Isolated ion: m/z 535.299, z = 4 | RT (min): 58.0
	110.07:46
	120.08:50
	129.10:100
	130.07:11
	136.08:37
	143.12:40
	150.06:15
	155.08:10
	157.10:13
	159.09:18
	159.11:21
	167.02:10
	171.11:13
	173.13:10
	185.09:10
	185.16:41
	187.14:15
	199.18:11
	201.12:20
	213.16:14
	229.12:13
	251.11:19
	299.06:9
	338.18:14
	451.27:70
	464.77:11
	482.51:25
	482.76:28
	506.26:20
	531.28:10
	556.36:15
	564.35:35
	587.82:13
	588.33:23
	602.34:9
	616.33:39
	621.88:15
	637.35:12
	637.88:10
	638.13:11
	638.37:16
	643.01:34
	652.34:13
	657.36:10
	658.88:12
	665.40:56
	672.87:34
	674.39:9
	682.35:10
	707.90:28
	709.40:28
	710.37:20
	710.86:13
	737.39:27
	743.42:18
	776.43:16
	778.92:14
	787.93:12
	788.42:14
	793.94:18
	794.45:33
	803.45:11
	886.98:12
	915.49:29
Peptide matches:
1. AVGRPLDKHEGALETLLRY (fairly confident, 90%)
Mods: none
Elemental formula: C95H156N28O28
Intensity explained: 37%
Backbone bonds with an ion: 8 of 18
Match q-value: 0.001
Protein: Programmed cell death 6-interacting protein (PDCD6IP, Q8WUM4)
Position in protein: 53-71
Organism: Homo sapiens
Observed mass: 2137.167 Da
Residues the ladder does not order: A1-V2, G3-D7, K8-A12, R18-Y19
Interpreted peaks:
451.27 → y3
665.40 → y5
110.07 → H immonium
143.12 → a2
616.33 → b12²⁺
136.08 → Y immonium
564.35 → y4
672.87 → b13²⁺
794.45 → y6
709.40 → b7
737.39 → b14²⁺
776.43 → y6-H2O
778.92 → b15-H2O²⁺
338.18 → y2
171.11 → b2
787.93 → b15²⁺

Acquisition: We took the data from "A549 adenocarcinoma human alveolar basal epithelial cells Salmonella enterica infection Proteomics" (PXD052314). The study covers Escherichia coli and Homo sapiens. Experimental condition: strain: A549; material: cells. The workflow contained no protease digestion step. MS/MS on Orbitrap Exploris 480, fragmentation by HCD.